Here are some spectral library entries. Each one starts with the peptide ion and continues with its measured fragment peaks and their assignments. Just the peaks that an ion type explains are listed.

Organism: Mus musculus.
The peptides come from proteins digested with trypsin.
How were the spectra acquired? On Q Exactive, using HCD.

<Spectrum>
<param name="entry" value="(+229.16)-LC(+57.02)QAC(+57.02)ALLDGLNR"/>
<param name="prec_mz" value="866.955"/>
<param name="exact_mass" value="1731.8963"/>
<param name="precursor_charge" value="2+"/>
<moz>112.087 133.043 175.119 230.170 272.135 315.259 343.254 459.267 503.285 631.343 702.381 862.409 933.446</moz>
<height>7 7 31 100 17 17 20 78 9 9 8 8 10</height>
<assignment>"Imm-R-NH3" "Imm-C(cam)" "y1" "tag ion" "y2-NH3" "a1" "b1" "y4" "b2" "b3" "b4" "b5" "b6"</assignment>
</Spectrum>
How sure: 99%